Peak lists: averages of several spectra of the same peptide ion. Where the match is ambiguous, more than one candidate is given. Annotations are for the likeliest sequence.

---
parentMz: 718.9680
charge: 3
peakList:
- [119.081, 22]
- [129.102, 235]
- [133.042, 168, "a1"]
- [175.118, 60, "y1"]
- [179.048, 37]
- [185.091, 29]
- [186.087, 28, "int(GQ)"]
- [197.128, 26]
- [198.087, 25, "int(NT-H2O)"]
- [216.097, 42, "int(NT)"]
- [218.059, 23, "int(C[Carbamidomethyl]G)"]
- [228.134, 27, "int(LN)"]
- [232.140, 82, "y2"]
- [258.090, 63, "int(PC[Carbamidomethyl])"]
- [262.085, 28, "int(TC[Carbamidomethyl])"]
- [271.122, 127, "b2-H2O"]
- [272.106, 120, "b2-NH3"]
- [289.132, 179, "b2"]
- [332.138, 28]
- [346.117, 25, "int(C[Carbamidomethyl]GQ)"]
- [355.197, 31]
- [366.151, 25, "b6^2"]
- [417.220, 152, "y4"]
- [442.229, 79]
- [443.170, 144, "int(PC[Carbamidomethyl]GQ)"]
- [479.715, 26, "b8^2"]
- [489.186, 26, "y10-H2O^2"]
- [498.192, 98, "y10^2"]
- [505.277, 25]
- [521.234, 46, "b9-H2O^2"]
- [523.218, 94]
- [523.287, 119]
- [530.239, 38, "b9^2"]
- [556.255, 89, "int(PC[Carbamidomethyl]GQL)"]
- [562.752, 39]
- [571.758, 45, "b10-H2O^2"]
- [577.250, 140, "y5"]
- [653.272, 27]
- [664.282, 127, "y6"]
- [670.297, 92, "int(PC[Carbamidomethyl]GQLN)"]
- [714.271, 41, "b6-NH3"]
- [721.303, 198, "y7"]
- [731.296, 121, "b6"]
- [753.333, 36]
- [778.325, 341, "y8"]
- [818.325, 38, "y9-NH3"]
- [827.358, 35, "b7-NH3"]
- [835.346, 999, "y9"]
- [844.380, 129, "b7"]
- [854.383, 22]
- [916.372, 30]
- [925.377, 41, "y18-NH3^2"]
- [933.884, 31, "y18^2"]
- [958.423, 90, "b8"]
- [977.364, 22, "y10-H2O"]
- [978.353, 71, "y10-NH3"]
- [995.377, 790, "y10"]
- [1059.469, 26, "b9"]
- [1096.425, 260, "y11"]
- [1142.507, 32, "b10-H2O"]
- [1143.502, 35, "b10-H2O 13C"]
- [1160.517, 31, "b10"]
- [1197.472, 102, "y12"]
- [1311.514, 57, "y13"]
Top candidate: C[Carbamidomethyl]KPC[Carbamidomethyl]GQLNTTC[Carbamidomethyl]GGGSC[Carbamidomethyl]GQGR (probable, 95%)
Theoretical neutral mass: 2153.8823 Da; Backbone bonds with an ion: 14 of 19; Protein's organism: Homo sapiens; Residues whose order the peaks leave open: C1-K2, P3-Q6, G17-Q18

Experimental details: The material is from Homo sapiens. Fragmentation was done with HCD.